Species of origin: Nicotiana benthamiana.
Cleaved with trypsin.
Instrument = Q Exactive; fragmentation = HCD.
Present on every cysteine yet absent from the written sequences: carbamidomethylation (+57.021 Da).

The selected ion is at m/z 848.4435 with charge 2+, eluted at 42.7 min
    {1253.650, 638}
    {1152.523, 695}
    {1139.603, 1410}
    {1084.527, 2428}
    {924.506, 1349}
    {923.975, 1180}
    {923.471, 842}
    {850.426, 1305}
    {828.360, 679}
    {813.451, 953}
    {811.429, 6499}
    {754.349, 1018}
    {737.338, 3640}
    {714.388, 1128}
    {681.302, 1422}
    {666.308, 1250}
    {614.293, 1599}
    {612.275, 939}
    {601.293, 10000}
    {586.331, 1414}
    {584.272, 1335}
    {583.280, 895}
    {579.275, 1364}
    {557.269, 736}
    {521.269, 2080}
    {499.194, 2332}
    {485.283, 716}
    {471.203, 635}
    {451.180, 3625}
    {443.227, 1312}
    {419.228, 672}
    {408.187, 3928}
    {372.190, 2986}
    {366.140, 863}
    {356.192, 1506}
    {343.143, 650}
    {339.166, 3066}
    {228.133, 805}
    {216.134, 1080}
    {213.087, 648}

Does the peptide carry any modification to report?
Yes - cyclisation to pyroglutamate on the N-terminus.

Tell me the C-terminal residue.
Lysine, written K.

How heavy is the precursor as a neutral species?
A neutral mass of 1694.872 Da follows from (m/z − 1.00728) × 2.

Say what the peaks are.
601.29: y(6)
811.43: y(8) +PL
924.51: y(9) +L
1139.60: y(12) +GGT
1253.65: y(13) +N
372.19: b(3) +(-17.03)-QFL
443.23: b(4) +A
557.27: b(5) +N
614.29: b(6) +G
583.28: y(6)-H2O
584.27: y(6)-NH3
754.35: b(8)-H2O
356.19: internal-LANG

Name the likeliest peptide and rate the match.
(-17.03)-QFLANGGTLPLPGGENK
Confidence: 0.90
Other contenders: none

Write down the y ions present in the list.
y6, y8, y9, y12 and y13.